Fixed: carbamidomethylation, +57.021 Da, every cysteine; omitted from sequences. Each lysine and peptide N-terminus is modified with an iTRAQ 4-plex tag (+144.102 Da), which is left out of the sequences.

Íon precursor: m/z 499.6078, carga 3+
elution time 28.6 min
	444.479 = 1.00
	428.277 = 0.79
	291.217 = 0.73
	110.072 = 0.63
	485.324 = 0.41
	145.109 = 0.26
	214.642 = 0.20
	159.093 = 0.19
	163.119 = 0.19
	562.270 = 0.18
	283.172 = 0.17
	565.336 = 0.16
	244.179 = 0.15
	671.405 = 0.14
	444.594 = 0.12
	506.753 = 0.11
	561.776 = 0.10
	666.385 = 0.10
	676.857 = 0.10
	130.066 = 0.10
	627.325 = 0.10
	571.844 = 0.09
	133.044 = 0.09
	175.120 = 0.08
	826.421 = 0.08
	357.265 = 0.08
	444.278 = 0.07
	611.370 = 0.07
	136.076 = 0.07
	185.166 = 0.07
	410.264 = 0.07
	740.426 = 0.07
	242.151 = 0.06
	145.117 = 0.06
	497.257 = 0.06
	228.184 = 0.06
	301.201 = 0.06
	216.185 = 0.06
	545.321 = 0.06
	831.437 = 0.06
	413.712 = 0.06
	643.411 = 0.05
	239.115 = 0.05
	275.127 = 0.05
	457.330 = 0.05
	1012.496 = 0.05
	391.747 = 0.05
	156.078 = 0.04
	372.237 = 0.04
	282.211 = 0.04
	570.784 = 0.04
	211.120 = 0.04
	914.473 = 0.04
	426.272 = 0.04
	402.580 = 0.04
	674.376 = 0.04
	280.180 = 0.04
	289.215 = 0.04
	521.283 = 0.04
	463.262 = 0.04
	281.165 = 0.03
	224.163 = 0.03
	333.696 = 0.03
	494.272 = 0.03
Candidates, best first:
1) VIQWCTHHK, probability 0.99
Modified residues: only the fixed ones
Chemical formula: C62[13C]6H105N19[15N]2O15S
Intensity explained: 65%
Protein match: S-phase kinase-associated protein 1 (SKP1, P63208)
Species: Homo sapiens
Annotated peaks:
291.217 y1
428.277 y2
214.642 y2++
565.336 y3
283.172 y3++
666.385 y4
333.696 y4++
826.421 y5
413.712 y5++
1012.496 y6
506.753 y6++
570.784 y7++
627.325 y8++
244.179 b1
357.265 b2
485.324 b3
671.405 b4
831.437 b5
410.264 y2-H2O
561.776 y7-H2O++
562.270 y7-NH3++
914.473 b6-H2O
216.185 a1
457.330 a3
643.411 a4
211.120 int. TH-CO
239.115 int. TH
242.151 int. IQ
275.127 int. HH
110.072 imm. H
133.044 imm. C(cam)
159.093 imm. W
145.109 cleaved tag

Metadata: organism=Homo sapiens. Recorded for this sample: strain: HCT116; material: cells; health: colorectal cancer; itraq mix: metastatic clone (116, 117) vs non-metastatic parent clone (114, 115). Proteins were proteolysed with trypsin. Source instrument: LTQ Orbitrap Velos.